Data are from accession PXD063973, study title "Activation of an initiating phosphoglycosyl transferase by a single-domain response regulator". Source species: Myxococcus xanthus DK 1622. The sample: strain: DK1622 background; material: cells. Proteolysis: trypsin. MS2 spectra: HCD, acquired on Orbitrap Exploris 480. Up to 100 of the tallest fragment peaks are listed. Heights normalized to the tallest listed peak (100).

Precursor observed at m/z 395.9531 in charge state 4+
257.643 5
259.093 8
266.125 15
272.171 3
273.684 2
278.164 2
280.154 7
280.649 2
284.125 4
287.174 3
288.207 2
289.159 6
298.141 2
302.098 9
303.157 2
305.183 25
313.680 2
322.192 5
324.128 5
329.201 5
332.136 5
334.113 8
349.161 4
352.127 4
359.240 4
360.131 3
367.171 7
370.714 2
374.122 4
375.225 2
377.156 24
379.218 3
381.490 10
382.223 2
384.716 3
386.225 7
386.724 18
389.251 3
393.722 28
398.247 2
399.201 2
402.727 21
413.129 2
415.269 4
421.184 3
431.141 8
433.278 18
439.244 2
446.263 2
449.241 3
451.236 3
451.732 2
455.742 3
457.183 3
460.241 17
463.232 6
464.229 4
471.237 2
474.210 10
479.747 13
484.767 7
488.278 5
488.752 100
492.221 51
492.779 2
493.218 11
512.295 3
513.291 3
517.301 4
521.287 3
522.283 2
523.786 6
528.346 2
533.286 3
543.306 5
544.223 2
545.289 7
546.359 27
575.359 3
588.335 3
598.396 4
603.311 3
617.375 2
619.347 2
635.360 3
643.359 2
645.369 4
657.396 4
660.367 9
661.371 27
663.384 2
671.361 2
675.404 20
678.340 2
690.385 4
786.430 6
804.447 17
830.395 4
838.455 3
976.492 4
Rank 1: AHGEPLGDEEIKGTK
Estimated probability: 0.99
Mods: none; Formula: C67H109N19O25; Share of listed intensity explained: 63%; Source protein: Transketolase (tkt, Q1CVV7); Protein positions: 276-290; Residues whose order the peaks leave open: A1-G3, E4-P5, G13-K15
Explained peaks:
y(3) 305.183
y(4) 433.278
y(5) 546.359
y(5)^2 273.684
y(6) 675.404
y(7) 804.447
y(7)^2 402.727
y(8)^2 460.241
y(9) 976.492
y(9)^2 488.752
y(10)^2 545.289
b(3) 266.125
b(5) 492.221
b(6)^2 303.157
y(3)-H2O 287.174
y(4)-H2O 415.269
y(5)-H2O 528.346
y(6)-H2O 657.396
y(6)-H2O^2 329.201
y(7)-H2O 786.430
y(7)-H2O^2 393.722
y(8)-H2O^2 451.236
y(8)-NH3^2 451.732
y(9)-H2O^2 479.747
y(13)-NH3^2 678.340
b(4)-H2O 377.156
b(5)-H2O 474.210
a(5) 464.229
EE internal 259.093
GEP internal 284.125
GDE internal 302.098
HGE internal 324.128
DEE internal 374.122
HGEP internal 421.184
GDEE internal 431.141